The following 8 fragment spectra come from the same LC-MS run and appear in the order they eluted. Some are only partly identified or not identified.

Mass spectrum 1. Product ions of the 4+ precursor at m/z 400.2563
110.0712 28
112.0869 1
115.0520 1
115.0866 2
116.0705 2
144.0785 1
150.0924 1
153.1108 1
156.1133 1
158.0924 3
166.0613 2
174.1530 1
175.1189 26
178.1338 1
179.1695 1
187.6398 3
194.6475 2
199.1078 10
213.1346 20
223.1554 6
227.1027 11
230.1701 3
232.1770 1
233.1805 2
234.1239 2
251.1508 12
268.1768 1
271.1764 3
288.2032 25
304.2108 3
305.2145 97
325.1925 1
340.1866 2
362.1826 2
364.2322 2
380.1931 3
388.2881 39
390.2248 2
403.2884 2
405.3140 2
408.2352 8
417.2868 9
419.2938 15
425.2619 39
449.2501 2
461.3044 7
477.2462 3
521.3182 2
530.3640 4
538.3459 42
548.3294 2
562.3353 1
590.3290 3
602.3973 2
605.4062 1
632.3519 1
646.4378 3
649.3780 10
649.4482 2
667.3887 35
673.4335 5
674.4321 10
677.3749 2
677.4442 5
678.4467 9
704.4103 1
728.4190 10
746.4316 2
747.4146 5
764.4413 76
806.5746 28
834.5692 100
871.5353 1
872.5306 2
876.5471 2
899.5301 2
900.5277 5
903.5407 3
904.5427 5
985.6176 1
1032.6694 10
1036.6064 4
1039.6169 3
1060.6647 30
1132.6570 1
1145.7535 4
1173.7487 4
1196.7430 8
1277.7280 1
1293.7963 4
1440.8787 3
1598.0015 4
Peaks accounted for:
175.1189	y1 +R
288.2032	y2 +L
425.2619	y3 +H
213.1346	y3^2
538.3459	y4 +L
667.3887	y5 +E
764.4413	y6 +P
1196.7430	y7 +K(tmtpro)
834.5692	b2 +(tmtpro)-PK(tmtpro)
1060.6647	b4 +PE
1173.7487	b5 +L
158.0924	y1-NH3
271.1764	y2-NH3
408.2352	y3-NH3
521.3182	y4-NH3
649.3780	y5-H2O
325.1925	y5-H2O^2
746.4316	y6-H2O
747.4146	y6-NH3
806.5746	a2
1032.6694	a4
1145.7535	a5
1598.0015	p
199.1078	internal PE-CO
223.1554	internal LH-CO
227.1027	internal PE
251.1508	internal LH
340.1866	internal PEL
362.1826	internal ELH-H2O
364.2322	internal LHL
380.1931	internal ELH
477.2462	internal PELH
530.3640	internal K(tmtpro)P
590.3290	internal PELHL
110.0712	immonium H
112.0869	immonium R-NH3
305.2145	whole tag
Matches:
1. (tmtpro)-PK(tmtpro)PELHLR (0.99)

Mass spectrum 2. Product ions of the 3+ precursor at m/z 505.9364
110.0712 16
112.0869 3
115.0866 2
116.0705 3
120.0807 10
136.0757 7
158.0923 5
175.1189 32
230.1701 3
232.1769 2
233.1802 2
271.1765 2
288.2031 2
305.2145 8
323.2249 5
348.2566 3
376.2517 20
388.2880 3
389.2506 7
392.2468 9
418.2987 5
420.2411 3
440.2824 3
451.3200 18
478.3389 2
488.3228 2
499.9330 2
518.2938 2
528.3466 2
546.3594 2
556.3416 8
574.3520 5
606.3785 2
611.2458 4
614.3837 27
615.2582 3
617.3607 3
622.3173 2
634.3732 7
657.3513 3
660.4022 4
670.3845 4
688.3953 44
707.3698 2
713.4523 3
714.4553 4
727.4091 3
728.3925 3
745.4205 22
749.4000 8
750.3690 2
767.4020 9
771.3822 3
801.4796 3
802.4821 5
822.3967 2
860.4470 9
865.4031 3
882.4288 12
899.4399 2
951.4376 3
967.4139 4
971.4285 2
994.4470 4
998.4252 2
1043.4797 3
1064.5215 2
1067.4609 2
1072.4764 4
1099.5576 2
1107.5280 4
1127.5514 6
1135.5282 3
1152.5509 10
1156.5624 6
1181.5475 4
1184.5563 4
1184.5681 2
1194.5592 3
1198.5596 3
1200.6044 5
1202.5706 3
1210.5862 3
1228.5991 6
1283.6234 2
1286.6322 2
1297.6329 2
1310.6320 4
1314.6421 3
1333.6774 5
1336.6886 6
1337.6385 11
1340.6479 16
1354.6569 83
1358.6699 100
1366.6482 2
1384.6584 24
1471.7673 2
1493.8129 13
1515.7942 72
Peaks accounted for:
175.1189	y1 +R
288.2031	y2 +L
389.2506	y3 +T
518.2938	y4 +E
617.3607	y5 +V
745.4205	y6 +Q
882.4288	y7 +D(na)
392.2468	b1 +(tmtpro)-S
634.3732	b3 +LE
771.3822	b4 +D(na)
899.4399	b5 +Q
1127.5514	b7 +VE
1228.5991	b8 +T
158.0923	y1-NH3
271.1765	y2-NH3
727.4091	y6-H2O
728.3925	y6-NH3
865.4031	y7-NH3
994.4470	y8-NH3
1107.5280	y9-NH3
1210.5862	b8-H2O
606.3785	a3
1099.5576	a7
1200.6044	a8
499.9330	p-H2O^3
1515.7942	p
112.0869	immonium R-NH3
305.2145	whole tag
Matches:
1. (tmtpro)-SLEDQVETLR and a sodium ion in place of a proton (+21.982 Da), position not fixed by the fragments (0.90)

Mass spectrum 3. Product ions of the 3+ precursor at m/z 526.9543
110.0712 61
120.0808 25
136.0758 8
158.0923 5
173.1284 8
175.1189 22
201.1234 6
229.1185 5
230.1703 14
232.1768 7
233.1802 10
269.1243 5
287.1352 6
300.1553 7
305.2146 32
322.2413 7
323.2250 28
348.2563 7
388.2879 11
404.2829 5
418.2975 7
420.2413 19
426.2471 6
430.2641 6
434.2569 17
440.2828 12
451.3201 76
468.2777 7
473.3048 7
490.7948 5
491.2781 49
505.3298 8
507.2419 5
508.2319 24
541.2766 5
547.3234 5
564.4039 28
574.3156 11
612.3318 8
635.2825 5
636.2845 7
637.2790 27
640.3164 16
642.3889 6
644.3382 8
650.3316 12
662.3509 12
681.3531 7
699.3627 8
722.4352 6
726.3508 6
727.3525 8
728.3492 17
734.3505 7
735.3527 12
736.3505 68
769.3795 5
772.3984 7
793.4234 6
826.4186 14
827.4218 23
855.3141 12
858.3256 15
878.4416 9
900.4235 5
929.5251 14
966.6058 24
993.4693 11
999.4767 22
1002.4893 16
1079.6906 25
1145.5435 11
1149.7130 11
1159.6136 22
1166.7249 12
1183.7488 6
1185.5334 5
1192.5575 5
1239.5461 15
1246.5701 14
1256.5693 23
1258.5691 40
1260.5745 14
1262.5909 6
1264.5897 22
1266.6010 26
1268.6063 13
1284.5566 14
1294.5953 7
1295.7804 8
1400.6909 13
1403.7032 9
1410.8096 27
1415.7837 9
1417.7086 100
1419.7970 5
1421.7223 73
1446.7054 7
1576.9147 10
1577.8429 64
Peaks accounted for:
451.3201	y1 +K(tmtpro)
564.4039	y2 +L
929.5251	y5 +IDD(na)
1159.6136	y7 +TE
420.2413	b1 +(tmtpro)-D
650.3316	b3 +TE
878.4416	b5 +ID
305.2146	whole tag
Matches:
1. (tmtpro)-DTEIDDLK(tmtpro) with a sodium ion in place of a proton (+21.982 Da) (unlocalised) (0.40)

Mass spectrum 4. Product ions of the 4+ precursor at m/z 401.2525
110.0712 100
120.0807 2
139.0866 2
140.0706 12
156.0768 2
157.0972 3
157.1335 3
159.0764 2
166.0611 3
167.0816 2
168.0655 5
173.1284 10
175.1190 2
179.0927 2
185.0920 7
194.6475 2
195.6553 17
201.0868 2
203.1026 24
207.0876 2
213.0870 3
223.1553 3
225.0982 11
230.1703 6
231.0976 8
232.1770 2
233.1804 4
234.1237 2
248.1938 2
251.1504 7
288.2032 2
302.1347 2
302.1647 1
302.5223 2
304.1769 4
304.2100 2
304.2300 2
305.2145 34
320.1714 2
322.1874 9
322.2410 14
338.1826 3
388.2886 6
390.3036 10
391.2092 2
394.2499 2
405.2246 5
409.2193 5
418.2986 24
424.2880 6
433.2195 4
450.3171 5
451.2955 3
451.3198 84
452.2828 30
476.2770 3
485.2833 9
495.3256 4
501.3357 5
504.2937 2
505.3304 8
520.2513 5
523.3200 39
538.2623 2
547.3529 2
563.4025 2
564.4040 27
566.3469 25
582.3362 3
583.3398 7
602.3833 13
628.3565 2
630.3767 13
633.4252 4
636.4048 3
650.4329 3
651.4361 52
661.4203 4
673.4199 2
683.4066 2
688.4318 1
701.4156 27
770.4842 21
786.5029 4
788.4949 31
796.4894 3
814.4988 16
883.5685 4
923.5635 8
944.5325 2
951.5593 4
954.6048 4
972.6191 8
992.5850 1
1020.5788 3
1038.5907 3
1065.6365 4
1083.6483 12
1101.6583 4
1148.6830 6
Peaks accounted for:
451.3198	y1 +K(tmtpro)
564.4040	y2 +I
651.4361	y3 +S
788.4949	y4 +H
451.2955	y5^2 +L
972.6191	y6 +A
1101.6583	y7 +E
418.2986	b1 +(tmtpro)-I
501.3357	b2 +T(-h2o)
630.3767	b3 +E
701.4156	b4 +A
814.4988	b5 +L
951.5593	b6 +H
1038.5907	b7 +S
633.4252	y3-H2O
770.4842	y4-H2O
883.5685	y5-H2O
954.6048	y6-H2O
1083.6483	y7-H2O
683.4066	b4-H2O
796.4894	b5-H2O
1020.5788	b7-H2O
390.3036	a1
602.3833	a3
673.4199	a4
786.5029	a5
923.5635	a6
185.0920	internal T(-h2o)E-CO
201.0868	internal EA
207.0876	internal HS-H2O
213.0870	internal T(-h2o)E
223.1553	internal LH-CO
225.0982	internal HS
251.1504	internal LH
320.1714	internal LHS-H2O
322.1874	internal ALH
338.1826	internal LHS
409.2193	internal ALHS
110.0712	immonium H
305.2145	whole tag
Matches:
1. (tmtpro)-IT(-h2o)EALHSIK(tmtpro) (0.75)
2. (tmtpro)-ITE(-h2o)ALHSIK(tmtpro) (0.15)
These differ only in where the modification sits.

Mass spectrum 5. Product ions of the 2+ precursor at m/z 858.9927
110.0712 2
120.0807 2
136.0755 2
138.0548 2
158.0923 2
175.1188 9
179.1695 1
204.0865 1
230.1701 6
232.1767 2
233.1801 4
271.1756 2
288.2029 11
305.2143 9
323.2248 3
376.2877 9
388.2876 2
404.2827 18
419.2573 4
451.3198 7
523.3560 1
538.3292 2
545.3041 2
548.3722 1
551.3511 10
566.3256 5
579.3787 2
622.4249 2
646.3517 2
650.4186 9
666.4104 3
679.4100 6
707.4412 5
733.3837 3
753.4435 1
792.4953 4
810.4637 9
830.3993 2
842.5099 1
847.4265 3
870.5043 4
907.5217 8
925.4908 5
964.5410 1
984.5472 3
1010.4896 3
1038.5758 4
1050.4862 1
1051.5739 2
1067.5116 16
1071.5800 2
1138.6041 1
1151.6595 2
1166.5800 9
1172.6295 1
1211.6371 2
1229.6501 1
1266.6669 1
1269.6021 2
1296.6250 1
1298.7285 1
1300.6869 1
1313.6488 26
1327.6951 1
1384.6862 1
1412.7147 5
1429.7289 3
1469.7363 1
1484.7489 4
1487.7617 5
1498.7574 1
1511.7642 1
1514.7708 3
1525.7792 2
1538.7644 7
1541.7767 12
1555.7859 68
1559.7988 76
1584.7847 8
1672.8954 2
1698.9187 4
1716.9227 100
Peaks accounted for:
451.3198	y1 +K(tmtpro)
579.3787	y2 +Q
666.4104	y3 +S
753.4435	y4 +S
810.4637	y5 +G
925.4908	y6 +N(deam)
1038.5758	y7 +L
1151.6595	y8 +L
1298.7285	y9 +F
419.2573	b1 +(tmtpro)-N
566.3256	b2 +F
679.4100	b3 +L
792.4953	b4 +L
907.5217	b5 +N(deam)
964.5410	b6 +G
1051.5739	b7 +S
1138.6041	b8 +S
1266.6669	b9 +Q
538.3292	a2
120.0807	immonium F
305.2143	whole tag
Matches:
1. (tmtpro)-NFLLN(deam)GSSQK(tmtpro) (0.90)

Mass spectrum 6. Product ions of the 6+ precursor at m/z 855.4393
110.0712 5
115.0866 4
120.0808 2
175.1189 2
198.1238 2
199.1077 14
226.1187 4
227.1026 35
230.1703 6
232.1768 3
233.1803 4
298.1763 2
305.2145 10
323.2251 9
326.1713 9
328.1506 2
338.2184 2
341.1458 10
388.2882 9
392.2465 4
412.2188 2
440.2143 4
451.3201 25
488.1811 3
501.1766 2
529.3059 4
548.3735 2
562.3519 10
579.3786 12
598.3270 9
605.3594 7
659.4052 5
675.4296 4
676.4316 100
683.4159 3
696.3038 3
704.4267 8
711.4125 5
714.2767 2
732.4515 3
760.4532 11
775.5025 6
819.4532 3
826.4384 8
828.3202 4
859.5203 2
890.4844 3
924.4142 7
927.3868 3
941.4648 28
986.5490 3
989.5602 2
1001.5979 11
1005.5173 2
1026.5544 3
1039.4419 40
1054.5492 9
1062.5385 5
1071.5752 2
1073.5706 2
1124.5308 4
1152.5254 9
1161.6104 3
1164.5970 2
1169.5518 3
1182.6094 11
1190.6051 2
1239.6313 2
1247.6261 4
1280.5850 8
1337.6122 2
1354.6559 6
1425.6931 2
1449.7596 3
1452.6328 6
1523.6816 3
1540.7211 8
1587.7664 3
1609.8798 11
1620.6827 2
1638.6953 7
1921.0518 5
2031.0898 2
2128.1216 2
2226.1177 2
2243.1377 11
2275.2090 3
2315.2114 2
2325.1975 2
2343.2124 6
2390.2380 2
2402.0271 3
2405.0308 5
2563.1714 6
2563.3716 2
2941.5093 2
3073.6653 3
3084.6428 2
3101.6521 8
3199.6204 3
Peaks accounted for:
451.3201	y1 +K(tmtpro)
579.3786	y2 +Q
676.4316	y3 +P
775.5025	y4 +V
1001.5979	y6 +PE
392.2465	b1 +(tmtpro)-S
529.3059	b2 +H
696.3038	b3 +S(ph)
924.4142	b5 +LD
1039.4419	b6 +D
1152.5254	b7 +L
1280.5850	b8 +Q
1337.6122	b9 +G
1452.6328	b10 +D
1523.6816	b11 +A
1638.6953	b12 +D
562.3519	y2-NH3
659.4052	y3-NH3
598.3270	b3-H3PO4
711.4125	b4-H3PO4
826.4384	b5-H3PO4
941.4648	b6-H3PO4
1054.5492	b7-H3PO4
1182.6094	b8-H3PO4
1239.6313	b9-H3PO4
1354.6559	b10-H3PO4
1425.6931	b11-H3PO4
1540.7211	b12-H3PO4
1620.6827	b12-H2O
2343.2124	b17-H3PO4
2226.1177	b33-H3PO4^2
1124.5308	a7
198.1238	internal PQ-CO
199.1077	internal PT
226.1187	internal PQ
227.1026	internal PE
298.1763	internal VPT
326.1713	internal VPE
328.1506	internal PTE
341.1458	internal PEN
440.2143	internal PENV
488.1811	internal PETC(cam)
501.1766	internal C(cam)PEN
605.3594	internal GK(tmtpro)D
704.4267	internal DVGK(tmtpro)
714.2767	internal PETC(cam)PE
760.4532	internal PTEK(tmtpro)
986.5490	internal PTEK(tmtpro)PE
110.0712	immonium H
305.2145	whole tag
Matches:
1. (tmtpro)-SHS(ph)LDDLQGDADVGK(tmtpro)DVPTEK(tmtpro)PETC(cam)PENVPEVPQK(tmtpro) (0.90)

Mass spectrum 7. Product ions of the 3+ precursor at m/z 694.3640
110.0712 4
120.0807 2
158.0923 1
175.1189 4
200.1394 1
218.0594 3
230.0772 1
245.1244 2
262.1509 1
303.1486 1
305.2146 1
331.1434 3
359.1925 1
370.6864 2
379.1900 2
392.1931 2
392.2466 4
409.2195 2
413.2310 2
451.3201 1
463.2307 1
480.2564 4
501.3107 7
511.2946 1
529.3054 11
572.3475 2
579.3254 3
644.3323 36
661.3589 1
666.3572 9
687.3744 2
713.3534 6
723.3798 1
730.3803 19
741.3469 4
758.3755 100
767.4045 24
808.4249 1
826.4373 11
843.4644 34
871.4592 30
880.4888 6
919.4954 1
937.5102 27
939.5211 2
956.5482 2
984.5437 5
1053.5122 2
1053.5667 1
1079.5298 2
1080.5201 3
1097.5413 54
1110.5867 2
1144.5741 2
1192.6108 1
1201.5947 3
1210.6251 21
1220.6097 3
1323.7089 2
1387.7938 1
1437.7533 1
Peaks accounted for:
175.1189	y1 +R
262.1509	y2 +S
409.2195	y3 +F
480.2564	y4 +A
579.3254	y5 +V
666.3572	y6 +S
767.4045	y7 +T
880.4888	y8 +I
937.5102	y9 +G
1097.5413	y10 +C(cam)
1210.6251	y11 +I
1323.7089	y12 +I
1437.7533	y13 +N
392.2466	b1 +(tmtpro)-S
529.3054	b2 +H
644.3323	b3 +D
758.3755	b4 +N
871.4592	b5 +I
984.5437	b6 +I
1144.5741	b7 +C(cam)
1201.5947	b8 +G
158.0923	y1-NH3
245.1244	y2-NH3
392.1931	y3-NH3
463.2307	y4-NH3
919.4954	y9-H2O
1079.5298	y10-H2O
1080.5201	y10-NH3
1192.6108	y11-H2O
511.2946	b2-H2O
741.3469	b4-NH3
370.6864	b4-H2O^2
501.3107	a2
730.3803	a4
843.4644	a5
956.5482	a6
218.0594	internal C(cam)G
230.0772	internal DN
331.1434	internal IC(cam)G
359.1925	internal GITS
110.0712	immonium H
120.0807	immonium F
305.2146	whole tag
Matches:
1. (tmtpro)-SHDNIIC(cam)GITSVAFSR (0.99)

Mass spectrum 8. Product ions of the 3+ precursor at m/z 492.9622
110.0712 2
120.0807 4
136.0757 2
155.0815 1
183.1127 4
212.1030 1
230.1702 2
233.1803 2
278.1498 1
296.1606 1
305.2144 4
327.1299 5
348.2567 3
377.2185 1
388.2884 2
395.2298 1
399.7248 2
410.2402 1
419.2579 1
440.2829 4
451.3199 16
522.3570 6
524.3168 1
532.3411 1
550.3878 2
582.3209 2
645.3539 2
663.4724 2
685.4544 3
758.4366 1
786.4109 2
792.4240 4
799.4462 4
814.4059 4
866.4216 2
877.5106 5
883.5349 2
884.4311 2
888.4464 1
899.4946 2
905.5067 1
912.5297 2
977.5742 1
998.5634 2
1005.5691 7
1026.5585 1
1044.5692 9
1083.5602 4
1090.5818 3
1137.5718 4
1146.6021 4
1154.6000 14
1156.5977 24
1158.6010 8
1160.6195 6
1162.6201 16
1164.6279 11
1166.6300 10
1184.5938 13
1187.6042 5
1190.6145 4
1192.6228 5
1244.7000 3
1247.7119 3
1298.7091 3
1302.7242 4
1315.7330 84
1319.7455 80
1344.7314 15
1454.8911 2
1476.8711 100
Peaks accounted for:
451.3199	y1 +K(tmtpro)
550.3878	y2 +V
663.4724	y3 +I
419.2579	b1 +(tmtpro)-N
532.3411	b2 +L
814.4059	b4 +ME(na)
1026.5585	b6 +IV
786.4109	a4
998.5634	a6
1476.8711	p
305.2144	whole tag
Matches:
1. (tmtpro)-NLMEIVK(tmtpro) + a sodium ion in place of a proton (+21.982 Da) (site open) (0.40)

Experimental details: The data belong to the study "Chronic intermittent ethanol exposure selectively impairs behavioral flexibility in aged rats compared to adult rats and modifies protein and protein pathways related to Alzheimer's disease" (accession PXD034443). Sample: Rattus norvegicus. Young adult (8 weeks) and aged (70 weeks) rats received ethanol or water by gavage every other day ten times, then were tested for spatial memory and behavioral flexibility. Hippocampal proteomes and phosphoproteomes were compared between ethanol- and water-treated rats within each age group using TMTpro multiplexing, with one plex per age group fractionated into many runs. Experimental condition: material: hippocampus; time: aged (70 weeks old at start); tmt mix: ethanol gavage and water gavage rats; fraction: 12. Proteins were subjected to digestion with trypsin. The data come from Q Exactive HF.